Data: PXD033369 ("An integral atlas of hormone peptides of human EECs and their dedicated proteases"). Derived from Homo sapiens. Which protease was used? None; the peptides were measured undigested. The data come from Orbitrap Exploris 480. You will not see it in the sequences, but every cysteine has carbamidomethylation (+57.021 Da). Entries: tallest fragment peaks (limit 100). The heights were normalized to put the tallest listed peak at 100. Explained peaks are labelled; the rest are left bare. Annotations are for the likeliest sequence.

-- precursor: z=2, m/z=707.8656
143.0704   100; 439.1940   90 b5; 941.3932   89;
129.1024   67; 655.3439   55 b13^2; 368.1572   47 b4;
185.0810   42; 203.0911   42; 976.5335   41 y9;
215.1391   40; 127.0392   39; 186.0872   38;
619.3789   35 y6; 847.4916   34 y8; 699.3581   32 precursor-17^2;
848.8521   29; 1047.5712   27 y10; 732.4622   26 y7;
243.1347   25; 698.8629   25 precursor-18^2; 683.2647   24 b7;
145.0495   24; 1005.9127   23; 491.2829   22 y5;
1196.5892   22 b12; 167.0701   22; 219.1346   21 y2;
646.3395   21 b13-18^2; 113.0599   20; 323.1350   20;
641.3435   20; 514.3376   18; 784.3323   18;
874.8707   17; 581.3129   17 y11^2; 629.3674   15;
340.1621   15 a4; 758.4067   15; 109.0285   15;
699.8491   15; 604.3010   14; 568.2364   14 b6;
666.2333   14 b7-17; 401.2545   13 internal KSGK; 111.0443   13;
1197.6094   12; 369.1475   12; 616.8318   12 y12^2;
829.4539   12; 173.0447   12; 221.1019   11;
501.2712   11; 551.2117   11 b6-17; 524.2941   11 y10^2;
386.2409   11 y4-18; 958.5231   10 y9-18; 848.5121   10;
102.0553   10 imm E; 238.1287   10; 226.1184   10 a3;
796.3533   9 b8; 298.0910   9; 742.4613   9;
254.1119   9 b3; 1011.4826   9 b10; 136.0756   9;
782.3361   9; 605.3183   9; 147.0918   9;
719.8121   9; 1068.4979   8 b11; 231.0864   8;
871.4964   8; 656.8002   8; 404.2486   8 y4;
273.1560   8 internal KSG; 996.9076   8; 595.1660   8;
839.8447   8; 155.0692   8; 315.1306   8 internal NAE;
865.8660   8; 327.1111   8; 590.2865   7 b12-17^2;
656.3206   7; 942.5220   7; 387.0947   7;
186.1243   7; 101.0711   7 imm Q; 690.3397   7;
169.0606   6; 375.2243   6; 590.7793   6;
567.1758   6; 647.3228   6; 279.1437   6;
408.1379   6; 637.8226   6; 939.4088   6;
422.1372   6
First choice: [Gln->pyro-Glu]-QAANAEDIKSGKLS
Match confidence: very strong
Mods: cyclisation to pyroglutamate on the N-terminus
Calculated mass: 1413.7100 Da
Error: +4.7 ppm
Share of listed intensity explained: 40%
Protein: Nucleobindin-1 (NUCB1, Q02818)